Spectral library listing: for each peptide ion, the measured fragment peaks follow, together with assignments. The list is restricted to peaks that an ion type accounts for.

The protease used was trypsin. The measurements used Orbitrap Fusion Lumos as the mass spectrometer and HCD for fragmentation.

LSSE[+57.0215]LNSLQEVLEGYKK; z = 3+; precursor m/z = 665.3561
129.10 29 y(1)-H2O
136.08 39 immonium Y
147.11 20 y(1)
173.13 100 a(2)
183.11 15 b(2)-H2O
201.12 82 b(2)
228.13 9 internal LN
246.11 14 internal SE[+57.0215]-CO
270.15 13 b(3)-H2O
274.10 34 internal SE[+57.0215]
275.21 10 y(2)
315.17 8 internal LNS
456.21 8 b(4)-H2O
474.22 8 b(4)
495.29 31 y(4)
624.34 22 y(5)
647.36 14 y(11)²⁺
704.38 31 y(12)²⁺
737.42 43 y(6)
760.92 46 y(13)²⁺
770.37 10 b(7)-H2O
788.38 8 b(7)
836.50 23 y(7)
845.44 8 y(14)-NH3²⁺
853.95 21 y(14)²⁺
888.46 9 y(15)-H2O²⁺
888.96 17 y(15)-NH3²⁺
897.47 87 y(15)²⁺
940.99 79 y(16)²⁺
965.54 35 y(8)
1076.57 15 y(9)-NH3
1093.59 42 y(9)
1206.67 14 y(10)
1293.71 14 y(11)
1407.76 21 y(12)
Confidence: probable